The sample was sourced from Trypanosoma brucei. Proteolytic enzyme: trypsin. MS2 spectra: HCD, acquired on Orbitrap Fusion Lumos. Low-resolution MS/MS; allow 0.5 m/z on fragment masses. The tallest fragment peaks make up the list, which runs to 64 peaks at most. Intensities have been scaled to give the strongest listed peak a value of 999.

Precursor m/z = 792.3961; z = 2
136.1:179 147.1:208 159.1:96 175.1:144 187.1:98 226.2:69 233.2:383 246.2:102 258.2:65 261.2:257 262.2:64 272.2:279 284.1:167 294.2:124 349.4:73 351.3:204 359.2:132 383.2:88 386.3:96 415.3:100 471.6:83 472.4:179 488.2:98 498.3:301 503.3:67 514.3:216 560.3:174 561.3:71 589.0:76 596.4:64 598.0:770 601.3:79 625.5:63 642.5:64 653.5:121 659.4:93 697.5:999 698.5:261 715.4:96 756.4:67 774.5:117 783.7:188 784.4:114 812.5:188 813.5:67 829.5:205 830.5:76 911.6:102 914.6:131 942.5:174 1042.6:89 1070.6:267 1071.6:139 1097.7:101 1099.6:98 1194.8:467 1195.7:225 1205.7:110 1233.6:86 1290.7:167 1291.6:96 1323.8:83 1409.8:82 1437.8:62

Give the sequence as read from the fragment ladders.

Given a precursor m/z of 792.3961 and a charge of 2+, the neutral mass equals 1582.778 Da.

In the y series, reading runs from the C-terminus and begins at water plus a proton (19.018):
y1 147.1: +128.1 = K/Q
y2 294.2: +147.1 = F
y3 351.3: +57.1 = G
y4 514.3: +163.0 = Y
y5 642.5: +128.2 = K/Q
The gap from the last y ion to the whole peptide (MH+) is 941.3, which corresponds to a gap, not read here

Reading the b ions from the N-terminus, with a proton (1.007) as the start:
b 359.2: +358.2 = a gap, not read here
b 488.2: +129.0 = E
b 601.3: +113.1 = L/I
b 715.4: +114.1 = N
b 829.5: +114.1 = N
b 942.5: +113.0 = L/I
b 1070.6: +128.1 = K/Q
b 1233.6: +163.0 = Y
b 1290.7: +57.1 = G
b 1437.8: +147.1 = F
MH+ less water exceeds the last b ion by 128.0, corresponding to K/Q

These singly charged ions give only part of the sequence: [358.2 Da]ELNNL(K/Q)YGF(K/Q). L = Leu or Ile.

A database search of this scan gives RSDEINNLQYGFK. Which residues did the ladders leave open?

RSD weighs 358.160, for the gap of 358.2.
The whole peptide comes to 1582.774 Da, against 1582.778 measured.

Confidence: 99%
Assigned peaks: 1070.6 is b9, 514.3 is y4, 147.1 is y1, 829.5 is b7, 351.3 is y3, 783.7 is p-H2O 2+, 136.1 is imm Y, 942.5 is b8, 1290.7 is b11, 1071.6 is b9 isotope, 359.2 is b3, 914.6 is a8, 294.2 is y2, 415.3 is b7 2+, 488.2 is b4, 715.4 is b6, 1291.6 is b11 isotope, 1233.6 is b10, 1323.8 is y11-NH3, 601.3 is b5, 830.5 is b7 isotope, 226.2 is b2-H2O, 642.5 is y5, 625.5 is y5-NH3, 1437.8 is b12